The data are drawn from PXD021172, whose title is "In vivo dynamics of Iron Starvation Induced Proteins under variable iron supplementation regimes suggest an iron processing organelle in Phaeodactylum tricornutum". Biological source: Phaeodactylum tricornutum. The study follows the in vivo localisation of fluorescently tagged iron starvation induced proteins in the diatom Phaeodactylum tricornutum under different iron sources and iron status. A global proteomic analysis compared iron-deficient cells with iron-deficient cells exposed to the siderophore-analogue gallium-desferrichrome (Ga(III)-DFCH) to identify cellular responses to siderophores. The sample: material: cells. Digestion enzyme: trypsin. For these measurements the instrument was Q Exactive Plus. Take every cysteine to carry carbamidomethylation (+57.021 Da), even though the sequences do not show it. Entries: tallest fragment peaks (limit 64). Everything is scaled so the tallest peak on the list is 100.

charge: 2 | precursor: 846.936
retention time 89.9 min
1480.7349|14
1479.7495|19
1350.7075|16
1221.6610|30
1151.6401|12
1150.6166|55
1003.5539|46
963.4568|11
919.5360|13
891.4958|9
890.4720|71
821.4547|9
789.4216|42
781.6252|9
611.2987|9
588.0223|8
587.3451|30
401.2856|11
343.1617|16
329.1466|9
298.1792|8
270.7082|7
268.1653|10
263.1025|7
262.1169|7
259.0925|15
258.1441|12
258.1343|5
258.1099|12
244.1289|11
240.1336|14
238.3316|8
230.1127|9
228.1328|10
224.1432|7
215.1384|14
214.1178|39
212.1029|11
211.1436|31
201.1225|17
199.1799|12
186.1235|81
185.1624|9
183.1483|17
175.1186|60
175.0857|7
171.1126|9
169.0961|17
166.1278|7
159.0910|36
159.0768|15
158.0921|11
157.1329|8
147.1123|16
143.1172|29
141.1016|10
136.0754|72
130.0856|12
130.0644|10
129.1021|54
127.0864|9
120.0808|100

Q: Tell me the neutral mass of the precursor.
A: The calculation (m/z − 1.00728) × 2 returns 1691.857 Da.

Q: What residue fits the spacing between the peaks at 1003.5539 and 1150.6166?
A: Peak-to-peak difference 147.0627; matches phenylalanine (F), residue mass 147.0684.

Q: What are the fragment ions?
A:
  175.1186 y1
  401.2856 y3
  587.3451 y5
  789.4216 y7
  890.4720 y8
  1003.5539 y9
  1150.6166 y10
  1221.6610 y11
  1350.7075 y12
  1479.7495 y13
  214.1178 b2
  343.1617 b3
  158.0921 y1-NH3
  186.1235 a2
  215.1384 int(LT)
  258.1099 int(AGE)
  259.0925 int(EE)
  120.0808 F immonium

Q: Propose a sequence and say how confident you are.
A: NVEEAFLTMAGELIR 99%